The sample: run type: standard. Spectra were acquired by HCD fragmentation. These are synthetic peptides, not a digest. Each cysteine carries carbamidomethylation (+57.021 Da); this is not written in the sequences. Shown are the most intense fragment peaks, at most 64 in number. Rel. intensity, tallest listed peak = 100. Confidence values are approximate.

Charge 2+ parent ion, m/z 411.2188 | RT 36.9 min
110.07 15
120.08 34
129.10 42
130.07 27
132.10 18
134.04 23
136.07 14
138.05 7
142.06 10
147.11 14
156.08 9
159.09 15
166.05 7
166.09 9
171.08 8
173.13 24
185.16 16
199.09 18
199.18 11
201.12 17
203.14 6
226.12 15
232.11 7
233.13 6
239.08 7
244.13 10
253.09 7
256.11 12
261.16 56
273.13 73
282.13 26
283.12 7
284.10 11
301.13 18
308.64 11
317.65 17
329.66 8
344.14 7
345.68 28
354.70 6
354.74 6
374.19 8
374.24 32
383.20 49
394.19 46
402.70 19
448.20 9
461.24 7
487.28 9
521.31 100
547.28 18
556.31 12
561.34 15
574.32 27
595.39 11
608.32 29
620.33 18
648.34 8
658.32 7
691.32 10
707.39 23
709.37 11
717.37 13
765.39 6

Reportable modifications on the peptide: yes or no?
No reportable modification.

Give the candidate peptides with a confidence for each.
NWFINK
Assignment confidence: 0.99

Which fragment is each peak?
* 521.31 = y4
* 273.13 = a2
* 261.16 = y2
* 129.10 = y1-H2O
* 120.08 = imm(F)
* 374.24 = y3
* 345.68 = y5-NH3++
* 707.39 = y5
* 402.70 = precursor-NH3++
* 301.13 = b2
* 159.09 = imm(W)
* 147.11 = y1
* 284.10 = b2-NH3
* 244.13 = y2-NH3
* 448.20 = b3
* 283.12 = b2-H2O

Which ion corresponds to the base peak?
The annotation at m/z 521.31 is y4, which stands for the last 4 residues (FINK), charge 1+.

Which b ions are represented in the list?
b2 and b3.